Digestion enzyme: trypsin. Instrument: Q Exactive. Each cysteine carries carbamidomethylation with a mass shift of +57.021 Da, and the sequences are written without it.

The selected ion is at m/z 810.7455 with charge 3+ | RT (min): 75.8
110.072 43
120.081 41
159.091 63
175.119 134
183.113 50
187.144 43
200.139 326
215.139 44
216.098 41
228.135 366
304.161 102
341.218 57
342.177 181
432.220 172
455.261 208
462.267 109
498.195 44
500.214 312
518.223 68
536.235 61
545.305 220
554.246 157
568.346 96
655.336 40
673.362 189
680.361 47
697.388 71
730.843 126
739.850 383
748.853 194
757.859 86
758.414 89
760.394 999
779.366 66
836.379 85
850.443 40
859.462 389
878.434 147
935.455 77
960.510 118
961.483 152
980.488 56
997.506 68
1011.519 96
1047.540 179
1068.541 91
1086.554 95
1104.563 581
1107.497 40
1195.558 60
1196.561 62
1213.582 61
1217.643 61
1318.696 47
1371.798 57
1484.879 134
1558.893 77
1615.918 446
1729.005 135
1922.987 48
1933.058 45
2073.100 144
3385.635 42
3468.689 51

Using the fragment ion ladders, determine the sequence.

For the precursor at m/z 810.7455 in charge state 3+, the neutral mass is 2429.215 Da.

Series: y; read from: C-terminus; start: water plus a proton (19.018):
y1 175.119: +156.101 = R
y2 304.161: +129.042 = E
y3 432.220: +128.059 = Q
y4 545.305: +113.085 = L/I
y5 673.362: +128.057 = Q
y6 760.394: +87.032 = S
y7 859.462: +99.068 = V
y8 960.510: +101.048 = T
y9 1047.540: +87.030 = S
y10 1104.563: +57.023 = G
y11 1217.643: +113.080 = L/I
y12 1318.696: +101.053 = T
MH+ exceeds the last y ion by 1111.53, corresponding to a gap, left open

For the b series, read from the N-terminus and start from a proton (1.007):
b2 228.135: +227.128 = a gap that fits A + R, or L/I + N, or Q + V (order open)
b3 342.177: +114.042 = N
b4 455.261: +113.084 = L/I
b5 568.346: +113.085 = L/I
b6 697.388: +129.042 = E
b8 997.506: +300.118 = a gap that fits H + Y, or N + W (order open)
b10 1213.582: +216.076 = a gap that fits D + T, or E + S (order open)

Across the two ladders, b 997.506 to the complement of y 1318.696: 115.03 = D

Sequence with mass gaps: (227.128 Da)NLLE(300.118 Da)DTLGSTVSQLQER. L = Leu or Ile.

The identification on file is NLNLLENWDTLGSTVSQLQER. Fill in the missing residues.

227.128 Da is NL, whose residues add up to 227.127.
300.118 Da is NW, whose residues add up to 300.122.
Calculated mass 2429.219 Da; observed 2429.215 Da.

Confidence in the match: 0.99
Fragment ions: 175.119: y1 | 304.161: y2 | 432.220: y3 | 545.305: y4 | 673.362: y5 | 760.394: y6 | 859.462: y7 | 960.510: y8 | 1047.540: y9 | 1104.563: y10 | 1217.643: y11 | 1318.696: y12 | 228.135: b2 | 342.177: b3 | 455.261: b4 | 568.346: b5 | 697.388: b6 | 997.506: b8 | 1213.582: b10 | 1086.554: y10-H2O | 680.361: b6-NH3 | 980.488: b8-NH3 | 1196.561: b10-NH3 | 200.139: a2 | 187.144: int. TL-CO | 215.139: int. TL | 216.098: int. SQ | 341.218: int. LNL | 159.091: imm. W